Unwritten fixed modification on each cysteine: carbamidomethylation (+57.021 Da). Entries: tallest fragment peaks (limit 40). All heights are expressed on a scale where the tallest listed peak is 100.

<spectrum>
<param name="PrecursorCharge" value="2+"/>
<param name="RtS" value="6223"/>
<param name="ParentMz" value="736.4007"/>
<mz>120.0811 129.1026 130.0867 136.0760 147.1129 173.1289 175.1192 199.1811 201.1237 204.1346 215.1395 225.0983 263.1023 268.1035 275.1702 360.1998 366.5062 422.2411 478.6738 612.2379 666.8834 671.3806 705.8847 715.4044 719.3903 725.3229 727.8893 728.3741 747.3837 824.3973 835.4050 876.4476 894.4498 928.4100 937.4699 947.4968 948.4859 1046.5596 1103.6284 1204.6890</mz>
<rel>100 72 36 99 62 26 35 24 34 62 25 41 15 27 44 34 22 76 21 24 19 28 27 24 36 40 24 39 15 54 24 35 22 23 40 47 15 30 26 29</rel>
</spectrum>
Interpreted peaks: 147.1129 = y1+ +K, 204.1346 = y2+ +G, 275.1702 = y3+ +A, 422.2411 = y4+ +F, 1204.6890 = y11+, 671.3806 = y12++ +H, 268.1035 = b2+ +(+43.01)-SH, 612.2379 = b5+ +TDQ, 725.3229 = b6+ +L, 824.3973 = b7+ +V, 937.4699 = b8+ +L, 129.1026 = y1-H2O+, 130.0867 = y1-NH3+, 727.8893 = p-NH3++, 120.0811 = imm F
First choice: (+43.01)-SHTDQLVLIFAGK
Reliability: 99%
Elemental formula: C66H106N18O20
Monoisotopic mass: 1470.7831 Da
Error: +2.6 ppm
From protein: Ubiquilin-1 (UBQLN1, Q9UMX0)
Taxon: Homo sapiens
Precursor neutral mass: 1470.787 Da
Residues the ladder does not order: T3-Q5

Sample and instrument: Sample organism: Homo sapiens. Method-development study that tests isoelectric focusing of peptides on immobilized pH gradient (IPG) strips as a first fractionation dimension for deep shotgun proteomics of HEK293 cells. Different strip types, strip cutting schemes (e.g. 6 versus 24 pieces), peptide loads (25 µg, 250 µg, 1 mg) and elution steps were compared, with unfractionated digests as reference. Sample details: run type: fraction series; strain: HEK293; material: cells; dose: 25 µg peptide; fraction: 02. Proteins were proteolysed with trypsin. For these spectra the fragmentation method was HCD.